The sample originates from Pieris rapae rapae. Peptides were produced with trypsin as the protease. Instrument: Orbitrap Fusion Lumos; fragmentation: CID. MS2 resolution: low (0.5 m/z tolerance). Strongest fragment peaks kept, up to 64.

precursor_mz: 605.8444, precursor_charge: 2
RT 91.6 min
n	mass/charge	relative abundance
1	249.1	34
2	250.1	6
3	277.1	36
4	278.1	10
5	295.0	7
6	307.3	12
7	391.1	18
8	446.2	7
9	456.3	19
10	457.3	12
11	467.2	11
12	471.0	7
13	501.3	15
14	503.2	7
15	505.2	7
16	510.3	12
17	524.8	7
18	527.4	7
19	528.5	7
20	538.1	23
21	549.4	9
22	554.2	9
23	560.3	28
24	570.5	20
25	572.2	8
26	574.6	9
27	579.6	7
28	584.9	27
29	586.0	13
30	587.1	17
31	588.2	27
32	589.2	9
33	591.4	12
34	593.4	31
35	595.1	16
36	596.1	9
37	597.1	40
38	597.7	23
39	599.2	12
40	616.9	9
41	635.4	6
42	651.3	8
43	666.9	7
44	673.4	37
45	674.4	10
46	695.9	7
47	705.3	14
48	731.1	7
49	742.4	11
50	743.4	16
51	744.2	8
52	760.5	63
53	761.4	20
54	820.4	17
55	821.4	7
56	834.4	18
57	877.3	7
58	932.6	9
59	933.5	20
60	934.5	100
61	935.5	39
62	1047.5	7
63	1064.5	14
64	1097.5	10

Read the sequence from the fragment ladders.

A neutral mass of 1209.674 Da follows from the precursor at m/z 605.8444 with charge 2+.

y series, read from the C-terminus, beginning at water plus a proton (19.018):
y(n) 446.2: +427.2 = a gap (residues unknown)
y(n) 560.3: +114.1 = N
y(n) 673.4: +113.1 = L/I
y(n) 820.4: +147.0 = F
y(n) 934.5: +114.1 = N
y(n) 1097.5: +163.0 = Y
From the last y ion to the intact peptide (MH+): 113.2 = L/I

b series read N-terminus first; origin at a proton (1.007):
b2 277.1: +276.1 = perhaps E + F, or E + M(+15.99), or L/I + Y (order unknown)
b3 391.1: +114.0 = N
b4 538.1: +147.0 = F
b5 651.3: +113.2 = L/I
b(n) 1064.5: +413.2 = a gap (residues unknown)
Last b ion to whole peptide (MH+, less water): 128.2 = K/Q

Joining the ladders at b 1064.5 and y 446.2: 299.0 = perhaps L/I + W (order unknown)

Sequence with mass gaps: LYNFLN[299.0](K/Q). Each L may be isoleucine.

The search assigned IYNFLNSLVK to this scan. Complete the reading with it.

- SLV: calculated 299.185, observed 299.0
Whole peptide: calculated 1209.676 Da, measured 1209.674.

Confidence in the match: almost certain
Fragment ions: 249.1 a2; 277.1 b2; 391.1 b3; 446.2 y4; 510.3 a4; 538.1 b4; 549.4 y9^2; 560.3 y5; 597.1 p-18^2; 651.3 b5; 673.4 y6; 674.4 y6 iso1; 820.4 y7; 821.4 y7 iso1; 834.4 b7-18; 934.5 y8; 935.5 y8 iso1; 1047.5 b9-17; 1064.5 b9; 1097.5 y9